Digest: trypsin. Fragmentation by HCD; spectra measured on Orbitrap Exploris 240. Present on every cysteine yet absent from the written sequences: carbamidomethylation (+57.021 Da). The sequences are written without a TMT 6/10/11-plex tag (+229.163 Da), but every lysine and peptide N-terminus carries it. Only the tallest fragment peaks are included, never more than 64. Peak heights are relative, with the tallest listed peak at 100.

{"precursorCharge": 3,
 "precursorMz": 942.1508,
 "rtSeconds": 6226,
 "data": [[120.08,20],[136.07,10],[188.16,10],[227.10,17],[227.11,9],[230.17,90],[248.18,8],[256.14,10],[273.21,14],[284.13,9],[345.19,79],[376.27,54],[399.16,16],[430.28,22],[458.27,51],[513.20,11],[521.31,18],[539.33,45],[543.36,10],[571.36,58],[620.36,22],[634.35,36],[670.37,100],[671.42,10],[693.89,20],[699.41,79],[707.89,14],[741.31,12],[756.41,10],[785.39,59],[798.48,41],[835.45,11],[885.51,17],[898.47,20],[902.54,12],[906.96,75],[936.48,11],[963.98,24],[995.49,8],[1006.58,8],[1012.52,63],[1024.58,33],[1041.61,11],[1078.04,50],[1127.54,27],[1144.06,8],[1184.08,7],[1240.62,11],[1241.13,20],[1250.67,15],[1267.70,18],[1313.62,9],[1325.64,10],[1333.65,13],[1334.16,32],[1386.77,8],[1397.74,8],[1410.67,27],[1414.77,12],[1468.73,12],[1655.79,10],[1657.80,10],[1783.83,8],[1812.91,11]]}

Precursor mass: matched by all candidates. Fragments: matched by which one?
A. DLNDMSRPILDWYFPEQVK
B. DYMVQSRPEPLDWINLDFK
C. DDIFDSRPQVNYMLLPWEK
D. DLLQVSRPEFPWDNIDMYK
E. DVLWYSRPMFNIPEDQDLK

Choice D (DLLQVSRPEFPWDNIDMYK).

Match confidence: 0.99
Annotation: imm(F) 120.08, imm(Y) 136.07, int PE 227.10, tag ion 230.17, int PW-CO 256.14, int PW 284.13, b1 345.19, y1 376.27, int PWD 399.16, a2 430.28, b2 458.27, int PWDN 513.20, b7^2 521.31, y2 539.33, a3 543.36, b3 571.36, b9^2 634.35, y3 670.37, a4 671.42, b4 699.41, b10^2 707.89, int PWDNID 741.31, b11^2 756.41, y4 785.39, b5 798.48, b6 885.51, y5 898.47, b13^2 906.96, prec-NH3^3 936.48, b14^2 963.98, y6-NH3 995.49, y6 1012.52, b7-NH3 1024.58, b7 1041.61, b16^2 1078.04, y7 1127.54, y17^2 1184.08, y18^2 1240.62, y18^2+i 1241.13, b9-NH3 1250.67, b9 1267.70, y8 1313.62, a10 1386.77, b10-NH3 1397.74, y9 1410.67, b10 1414.77, y12 1783.83, b13 1812.91